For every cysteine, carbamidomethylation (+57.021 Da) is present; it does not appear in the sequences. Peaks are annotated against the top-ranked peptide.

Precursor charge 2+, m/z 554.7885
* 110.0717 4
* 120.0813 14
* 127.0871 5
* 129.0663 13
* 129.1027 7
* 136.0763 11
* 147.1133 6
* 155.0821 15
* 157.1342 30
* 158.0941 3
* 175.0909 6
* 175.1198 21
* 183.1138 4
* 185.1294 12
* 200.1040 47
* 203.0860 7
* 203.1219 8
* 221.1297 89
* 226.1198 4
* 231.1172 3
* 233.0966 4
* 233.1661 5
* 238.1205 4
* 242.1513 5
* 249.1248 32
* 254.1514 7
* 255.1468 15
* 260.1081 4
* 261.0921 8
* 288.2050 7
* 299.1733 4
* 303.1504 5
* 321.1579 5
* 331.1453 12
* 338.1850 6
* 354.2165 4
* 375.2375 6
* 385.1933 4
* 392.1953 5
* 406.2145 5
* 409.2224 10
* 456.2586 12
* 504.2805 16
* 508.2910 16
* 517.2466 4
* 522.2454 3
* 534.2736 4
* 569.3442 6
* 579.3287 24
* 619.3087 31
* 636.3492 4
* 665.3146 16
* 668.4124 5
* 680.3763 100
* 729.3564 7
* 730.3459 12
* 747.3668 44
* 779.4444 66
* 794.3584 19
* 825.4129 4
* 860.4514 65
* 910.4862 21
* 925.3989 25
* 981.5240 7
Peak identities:
a2: 221.1297
y7: 860.4514
y6: 747.3668
b2: 249.1248
y5: 619.3087
y1: 175.1198
y4: 504.2805
immonium F: 120.0813
y6-NH3: 730.3459
y6-H2O: 729.3564
y3: 375.2375
b2-H2O: 231.1172
y1-NH3: 158.0941
Peptide candidates:
1. TFLQDETVR | 99%
Elemental formula: C48H77N13O17; Calculated monoisotopic mass: 1107.5560 Da; Error: +5.8 ppm; Explained intensity: 35%; Measured neutral mass: 1107.562 Da; Residues whose order the peaks leave open: T1-F2, T7-V8
Likely also present: GAAMVTAVAYR (2+), giving b2 129.0663, b3 200.1040, b4 331.1453, y2 338.1850, y3 409.2224, y4 508.2910, y5 579.3287, y6 680.3763, y7 779.4444, y8 910.4862, y9 981.5240

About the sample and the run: The sample was sourced from Zalophus californianus. Sample details: material: cerebrospinal fluid; setting: stranded animals in rehabilitation, collected post-mortem. Digested with trypsin. Note that the instrument was Orbitrap Fusion Lumos.